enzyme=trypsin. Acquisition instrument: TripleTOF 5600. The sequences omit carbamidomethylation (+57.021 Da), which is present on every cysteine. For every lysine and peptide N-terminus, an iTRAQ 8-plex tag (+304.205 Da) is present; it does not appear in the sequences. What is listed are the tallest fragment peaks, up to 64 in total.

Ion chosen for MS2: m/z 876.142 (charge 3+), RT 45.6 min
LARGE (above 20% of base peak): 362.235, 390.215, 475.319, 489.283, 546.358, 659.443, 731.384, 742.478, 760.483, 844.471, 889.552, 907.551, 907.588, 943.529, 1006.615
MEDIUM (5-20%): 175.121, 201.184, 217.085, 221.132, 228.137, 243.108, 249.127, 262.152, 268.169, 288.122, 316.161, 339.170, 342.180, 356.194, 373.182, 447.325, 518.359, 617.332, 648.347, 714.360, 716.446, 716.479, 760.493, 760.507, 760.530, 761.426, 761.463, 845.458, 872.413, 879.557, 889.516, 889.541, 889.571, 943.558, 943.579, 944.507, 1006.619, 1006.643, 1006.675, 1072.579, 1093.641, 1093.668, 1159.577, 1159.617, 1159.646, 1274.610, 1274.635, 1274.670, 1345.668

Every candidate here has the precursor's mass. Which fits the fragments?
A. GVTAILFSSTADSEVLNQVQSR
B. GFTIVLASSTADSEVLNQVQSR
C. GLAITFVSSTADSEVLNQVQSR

Select C (GLAITFVSSTADSEVLNQVQSR). The b and y ions that match come to 15 for A, 15 for B and 20 for C.

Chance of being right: 99%
Interpreted peaks:
mz,ion
175.121,y1
262.152,y2
390.215,y3
489.283,y4
617.332,y5
731.384,y6
844.471,y7
943.529,y8
1072.579,y9
1159.617,y10
1274.635,y11
1345.668,y12
362.235,b1
475.319,b2
546.358,b3
659.443,b4
760.483,b5
907.551,b6
1006.619,b7
1093.668,b8
373.182,y3-17
714.360,y6-17
742.478,b5-18
889.541,b6-18
447.325,a2
518.359,a3
221.132,int. TF-28
228.137,int. LN
243.108,int. NQ
249.127,int. TF
288.122,int. TAD
342.180,int. NQV
356.194,int. LNQ